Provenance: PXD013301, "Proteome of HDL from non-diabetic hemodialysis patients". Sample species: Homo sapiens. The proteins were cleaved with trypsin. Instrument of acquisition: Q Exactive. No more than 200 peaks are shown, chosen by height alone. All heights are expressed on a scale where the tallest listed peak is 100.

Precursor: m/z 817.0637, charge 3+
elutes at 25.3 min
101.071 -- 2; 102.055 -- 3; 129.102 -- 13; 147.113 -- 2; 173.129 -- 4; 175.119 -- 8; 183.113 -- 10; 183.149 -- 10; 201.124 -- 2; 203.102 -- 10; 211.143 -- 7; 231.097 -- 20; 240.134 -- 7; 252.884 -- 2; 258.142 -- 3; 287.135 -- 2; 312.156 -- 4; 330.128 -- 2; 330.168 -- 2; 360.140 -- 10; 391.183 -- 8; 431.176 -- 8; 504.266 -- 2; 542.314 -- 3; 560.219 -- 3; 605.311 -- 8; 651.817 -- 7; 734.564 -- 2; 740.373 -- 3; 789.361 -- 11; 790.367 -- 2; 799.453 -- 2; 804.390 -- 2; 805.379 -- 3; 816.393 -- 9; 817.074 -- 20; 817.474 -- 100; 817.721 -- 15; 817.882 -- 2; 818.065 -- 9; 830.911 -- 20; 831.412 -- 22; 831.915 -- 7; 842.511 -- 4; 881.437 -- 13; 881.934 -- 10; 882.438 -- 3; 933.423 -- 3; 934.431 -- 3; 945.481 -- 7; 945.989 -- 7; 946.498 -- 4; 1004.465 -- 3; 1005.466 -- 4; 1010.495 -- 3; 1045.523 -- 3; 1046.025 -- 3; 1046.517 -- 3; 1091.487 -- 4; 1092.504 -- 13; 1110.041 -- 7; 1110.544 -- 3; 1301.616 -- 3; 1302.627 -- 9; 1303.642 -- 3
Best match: TEEAEKTPVGSC(+57.02)FLAQPESGRR [strong, 90%]
Mods: carbamidomethylation on C12; Elemental formula: C102H165N31O37S; Theoretical neutral mass: 2448.1703 Da; Explained intensity: 43%; Protein: Integrin alpha-IIb (ITGA2B, P08514); Location: 150-171; Measured neutral mass: 2448.169 Da; Stretches of unproven order: T1-E2, P8-R21
Peak annotations:
y15²⁺ M+1: 831.412
y15²⁺: 830.911
b2: 231.097
y16²⁺: 881.437
b7: 789.361
b3: 360.140
y16²⁺ M+1: 881.934
a2: 203.102
y11-H2O: 1302.627
b4: 431.176
y1: 175.119
y11-H2O²⁺: 651.817
y17²⁺ M+1: 945.989
y17²⁺: 945.481
y15²⁺ M+2: 831.915
internal EK-H2O: 240.134
y20²⁺: 1110.041
y17²⁺ M+2: 946.498
y20²⁺ M+1: 1110.544
y19²⁺: 1045.523
y19²⁺ M+1: 1046.025
internal EK: 258.142
y11-H2O M+1: 1303.642
b5: 560.219
imm E: 102.055
y16²⁺ M+2: 882.438
imm Q: 101.071
b7 M+1: 790.367
internal EEA: 330.128